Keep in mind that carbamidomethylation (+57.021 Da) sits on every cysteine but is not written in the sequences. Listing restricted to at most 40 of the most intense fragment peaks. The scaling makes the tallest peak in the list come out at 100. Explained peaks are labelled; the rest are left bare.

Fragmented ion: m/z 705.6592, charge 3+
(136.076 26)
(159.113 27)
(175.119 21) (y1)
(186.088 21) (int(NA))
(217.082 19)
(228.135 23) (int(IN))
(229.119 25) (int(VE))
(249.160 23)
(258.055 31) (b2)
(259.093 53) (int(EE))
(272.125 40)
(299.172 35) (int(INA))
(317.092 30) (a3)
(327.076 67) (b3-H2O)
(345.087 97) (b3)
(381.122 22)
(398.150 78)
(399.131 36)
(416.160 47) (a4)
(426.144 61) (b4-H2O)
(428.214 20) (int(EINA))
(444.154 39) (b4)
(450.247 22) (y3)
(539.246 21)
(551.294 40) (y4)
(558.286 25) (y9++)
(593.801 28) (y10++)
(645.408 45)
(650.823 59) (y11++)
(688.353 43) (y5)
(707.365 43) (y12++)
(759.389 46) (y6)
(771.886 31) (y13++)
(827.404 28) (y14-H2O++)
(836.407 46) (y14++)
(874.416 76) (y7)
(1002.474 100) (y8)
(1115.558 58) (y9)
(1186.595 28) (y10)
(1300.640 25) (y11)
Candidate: CN(-17.03)SVEEINALQDAHTQFR (leaning)
Measured neutral mass: 2113.956 Da

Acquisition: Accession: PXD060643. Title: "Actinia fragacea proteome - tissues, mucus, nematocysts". In terms of species, the sample is from Actinia fragacea. Conditions of this sample: extract: SDT buffer protein extract, trypsin digest. Proteolytic enzyme: trypsin. MS/MS on Q Exactive HF, fragmentation by HCD.